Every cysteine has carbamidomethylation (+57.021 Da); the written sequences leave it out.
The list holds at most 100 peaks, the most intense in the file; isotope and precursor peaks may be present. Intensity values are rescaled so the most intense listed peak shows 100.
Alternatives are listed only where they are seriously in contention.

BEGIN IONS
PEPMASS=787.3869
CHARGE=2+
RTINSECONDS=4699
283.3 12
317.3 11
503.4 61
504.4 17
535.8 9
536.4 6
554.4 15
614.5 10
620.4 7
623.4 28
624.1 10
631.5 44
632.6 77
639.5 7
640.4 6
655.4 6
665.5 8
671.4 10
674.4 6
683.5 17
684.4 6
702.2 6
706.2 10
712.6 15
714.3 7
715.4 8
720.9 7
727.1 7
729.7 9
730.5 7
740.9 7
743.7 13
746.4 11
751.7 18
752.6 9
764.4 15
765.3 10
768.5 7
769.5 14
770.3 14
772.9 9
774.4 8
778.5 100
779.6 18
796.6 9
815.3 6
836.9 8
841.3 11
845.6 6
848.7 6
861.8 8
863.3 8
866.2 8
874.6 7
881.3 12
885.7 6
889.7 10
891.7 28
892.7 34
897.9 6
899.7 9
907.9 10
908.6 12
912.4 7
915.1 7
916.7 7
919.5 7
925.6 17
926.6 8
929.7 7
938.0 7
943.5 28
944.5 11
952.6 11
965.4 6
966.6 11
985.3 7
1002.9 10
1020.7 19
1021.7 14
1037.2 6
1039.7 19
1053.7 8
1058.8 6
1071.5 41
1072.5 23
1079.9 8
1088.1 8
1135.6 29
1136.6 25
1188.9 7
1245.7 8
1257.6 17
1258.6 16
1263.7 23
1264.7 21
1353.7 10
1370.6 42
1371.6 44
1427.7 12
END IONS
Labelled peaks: y3 +LGK at 317.3, y4 +W at 503.4, y5 +Q at 631.5, y7 +LF at 891.7, y8 +E at 1020.7, y9 +D at 1135.6, y10 +Q at 1263.7, y10 2+ at 632.6, b4 at 554.4, b6 +EL at 796.6, b7 +F at 943.5, b8 +Q at 1071.5, b9 +W at 1257.6, b10 +L at 1370.6, b11 +G at 1427.7, y7-NH3 at 874.6, y10-H2O at 1245.7, b4-H2O at 536.4, b5-H2O at 665.5, b8-H2O at 1053.7, b10-NH3 at 1353.7, a2 at 283.3, a5 at 655.4, a6 at 768.5, y4 M+1 at 504.4, b7 M+1 at 944.5, y8 M+1 at 1021.7, b8 M+1 at 1072.5, y9 M+1 at 1136.6, b9 M+1 at 1258.6, y10 M+1 at 1264.7, b10 M+1 at 1371.6
Best hit: FYQDELFQWLGK [firm, 99%]
Mods: none
Calculated monoisotopic mass: 1572.7613 Da
Cleavages seen: 10 of 11
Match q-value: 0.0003
Order not shown by the fragments: F1-Y2

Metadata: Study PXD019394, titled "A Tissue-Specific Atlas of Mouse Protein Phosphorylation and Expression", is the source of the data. Source organism: Mus musculus. Tissue protein extracts separated by SDS-PAGE (65 µg), gel slices digested in-gel with trypsin; phosphopeptides enriched by SCX fractionation and IMAC; LC-MS/MS on LTQ-Velos-Orbitrap. The sample: run type: fraction series; material: brain; extract: whole proteome, in-gel tryptic digest; fraction: 4. Proteolytic enzyme: trypsin. Fragmentation = CID. MS2 resolution: low (0.5 m/z tolerance).